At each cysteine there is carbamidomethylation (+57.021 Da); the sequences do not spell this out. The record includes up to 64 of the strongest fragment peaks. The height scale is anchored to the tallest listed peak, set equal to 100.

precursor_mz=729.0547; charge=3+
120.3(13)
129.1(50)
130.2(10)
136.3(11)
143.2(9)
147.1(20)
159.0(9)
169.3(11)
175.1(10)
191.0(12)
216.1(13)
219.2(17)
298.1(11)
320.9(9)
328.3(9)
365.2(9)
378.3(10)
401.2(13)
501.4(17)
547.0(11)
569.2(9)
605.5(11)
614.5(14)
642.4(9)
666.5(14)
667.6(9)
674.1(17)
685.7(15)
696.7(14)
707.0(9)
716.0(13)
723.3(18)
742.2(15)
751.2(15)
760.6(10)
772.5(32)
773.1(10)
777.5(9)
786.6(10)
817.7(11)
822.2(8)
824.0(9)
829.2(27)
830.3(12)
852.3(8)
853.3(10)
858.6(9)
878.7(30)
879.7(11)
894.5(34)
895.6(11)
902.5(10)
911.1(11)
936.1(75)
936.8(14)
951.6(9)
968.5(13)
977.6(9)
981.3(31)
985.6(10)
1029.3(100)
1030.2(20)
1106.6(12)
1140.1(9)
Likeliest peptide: KWDVLIAPRPDPVEGFMSK
How sure: 99%
Formula: C101H157N25O27S | Calculated mass: 2184.1401 Da | Mass error: +1.0 ppm | Explained intensity: 46% | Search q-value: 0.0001 | Species: Methylorubrum extorquens | Observed mass: 2184.142 Da
Fragment ions:
  147.1 y1+ +K
  365.2 y3+ +MS
  569.2 y5+ +GF
  894.5 y8+ +PVE
  1106.6 y10+ +PD
  716.0 y13++ +APR
  772.5 y14++ +I
  878.7 y16++ +VL
  936.1 y17++ +D
  1029.3 y18++ +W
  642.4 b5+
  378.3 b6++ +I
  911.1 b16++
  129.1 y1-H2O+
  298.1 b2-NH3+
  723.3 precursor-H2O+++
  120.3 imm. F
  159.0 imm. W
  895.6 y8+ isotope

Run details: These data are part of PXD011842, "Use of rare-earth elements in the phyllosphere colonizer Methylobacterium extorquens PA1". The origin of the sample is Methylorubrum extorquens PA1. The digesting enzyme was trypsin. Acquired on Orbitrap Fusion with HCD. Fragment masses are of low resolution, good to about 0.5 m/z.